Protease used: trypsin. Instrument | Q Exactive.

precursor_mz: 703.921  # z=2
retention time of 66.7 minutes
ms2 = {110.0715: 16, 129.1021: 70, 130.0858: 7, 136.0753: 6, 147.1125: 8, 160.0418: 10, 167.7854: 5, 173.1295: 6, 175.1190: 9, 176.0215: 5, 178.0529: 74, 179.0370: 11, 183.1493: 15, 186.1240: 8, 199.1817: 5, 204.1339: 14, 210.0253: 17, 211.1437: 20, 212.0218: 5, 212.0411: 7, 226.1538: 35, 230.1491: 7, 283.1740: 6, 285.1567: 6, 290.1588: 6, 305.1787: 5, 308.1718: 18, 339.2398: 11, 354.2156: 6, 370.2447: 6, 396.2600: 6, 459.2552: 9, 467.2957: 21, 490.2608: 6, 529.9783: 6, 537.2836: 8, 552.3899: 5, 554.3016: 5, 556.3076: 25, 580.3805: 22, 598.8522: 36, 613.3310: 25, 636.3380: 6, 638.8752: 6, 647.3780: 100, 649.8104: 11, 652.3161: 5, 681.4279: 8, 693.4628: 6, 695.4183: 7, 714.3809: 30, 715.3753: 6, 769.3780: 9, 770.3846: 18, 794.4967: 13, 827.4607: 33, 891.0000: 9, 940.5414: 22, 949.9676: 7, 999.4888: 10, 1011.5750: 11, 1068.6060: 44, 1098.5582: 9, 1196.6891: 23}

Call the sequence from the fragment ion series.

The precursor has m/z 703.921 and charge 2+, which gives a neutral mass of 1405.827 Da.

y series, C-terminal end first, starting from the mass of water plus a proton (19.018):
y1 147.1125: +128.0947 = K
y2 204.1339: +57.0214 = G
y3 305.1787: +101.0448 = T
y5 459.2552: +154.0765 = possibly G + P
y6 556.3076: +97.0524 = P
y7 613.3310: +57.0234 = G
y8 714.3809: +101.0499 = T
y9 827.4607: +113.0798 = L/I
y10 940.5414: +113.0807 = L/I
y11 1011.5750: +71.0336 = A
y12 1068.6060: +57.0310 = G
y13 1196.6891: +128.0831 = K
From the last y ion up to MH+: 210.15 = possibly L/I + P

b ladder, starting at 1.007 for a proton, read from the N-terminus:
b2 211.1437: +210.1364 = possibly L/I + P
b3 339.2398: +128.0961 = K
b4 396.2600: +57.0202 = G
b5 467.2957: +71.0357 = A
b6 580.3805: +113.0848 = L/I
b7 693.4628: +113.0823 = L/I

Partial sequence: (210.1364 Da)KGALLTGP(154.0765 Da)TGK. Any L could be I.

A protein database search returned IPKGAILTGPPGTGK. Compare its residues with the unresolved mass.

IP weighs 210.137, for the gap of 210.1364.
PG weighs 154.074, for the gap of 154.0765.
Peptide mass: 1405.829 Da (calculated).

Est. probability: 0.99
Peak annotations: {"y1 +K": 147.11, "y2 +G": 204.13, "y3 +T": 305.18, "y5 +PG": 459.26, "y6 +P": 556.31, "y7 +G": 613.33, "y8 +T": 714.38, "y9 +L": 827.46, "y10 +I": 940.54, "y11 +A": 1011.58, "y12 +G": 1068.61, "y13 +K": 1196.69, "y13++": 598.85, "y14++ +P": 647.38, "b2 +IP": 211.14, "b3 +K": 339.24, "b4 +G": 396.26, "b5 +A": 467.30, "b6 +I": 580.38, "b7 +L": 693.46, "y1-H2O": 129.10, "y1-NH3": 130.09, "y2-H2O": 186.12, "a2": 183.15, "a6": 552.39, "int PK": 226.15, "int PKG": 283.17, "int PKGA": 354.22, "int KGAI": 370.24}